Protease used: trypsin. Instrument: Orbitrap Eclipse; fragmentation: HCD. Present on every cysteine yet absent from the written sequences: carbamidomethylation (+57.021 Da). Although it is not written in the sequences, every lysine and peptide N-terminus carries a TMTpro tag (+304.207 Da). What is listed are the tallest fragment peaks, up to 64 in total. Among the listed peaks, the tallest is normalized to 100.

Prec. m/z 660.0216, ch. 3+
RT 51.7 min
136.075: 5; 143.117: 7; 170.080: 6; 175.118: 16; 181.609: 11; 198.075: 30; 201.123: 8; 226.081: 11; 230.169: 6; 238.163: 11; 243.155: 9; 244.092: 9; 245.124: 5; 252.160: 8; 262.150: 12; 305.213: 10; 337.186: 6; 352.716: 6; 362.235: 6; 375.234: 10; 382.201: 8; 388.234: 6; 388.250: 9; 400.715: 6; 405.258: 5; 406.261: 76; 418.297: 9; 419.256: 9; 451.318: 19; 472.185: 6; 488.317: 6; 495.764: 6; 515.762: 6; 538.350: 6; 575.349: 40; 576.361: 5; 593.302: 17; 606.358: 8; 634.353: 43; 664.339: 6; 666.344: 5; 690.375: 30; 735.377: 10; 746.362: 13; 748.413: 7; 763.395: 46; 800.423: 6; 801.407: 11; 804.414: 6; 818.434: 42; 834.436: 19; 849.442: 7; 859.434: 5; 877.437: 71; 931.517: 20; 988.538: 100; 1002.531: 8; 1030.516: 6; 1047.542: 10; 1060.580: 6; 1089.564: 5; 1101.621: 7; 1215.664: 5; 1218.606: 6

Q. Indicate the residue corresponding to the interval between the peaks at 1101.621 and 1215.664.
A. The residue mass of asparagine (N) is 114.043, which matches the gap of 114.043.

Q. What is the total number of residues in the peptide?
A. It has 15 residues.

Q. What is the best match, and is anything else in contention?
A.
1. TPMENIGLQDSLLSR | firm

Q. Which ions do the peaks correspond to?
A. [(175.118, "y1"), (262.150, "y2"), (375.234, "y3"), (488.317, "y4"), (575.349, "y5"), (690.375, "y6"), (818.434, "y7"), (931.517, "y8"), (988.538, "y9"), (1101.621, "y10"), (1215.664, "y11"), (406.261, "b1"), (634.353, "b3"), (763.395, "b4"), (877.437, "b5"), (1047.542, "b7"), (245.124, "y2-NH3"), (800.423, "y7-H2O"), (801.407, "y7-NH3"), (400.715, "y7-H2O(2+)"), (664.339, "y12-NH3(2+)"), (859.434, "b5-H2O"), (1030.516, "b7-NH3"), (606.358, "a3"), (849.442, "a5"), (201.123, "int. SL"), (226.081, "int. EN-H2O"), (244.092, "int. EN"), (472.185, "int. PMEN"), (305.213, "whole tag")]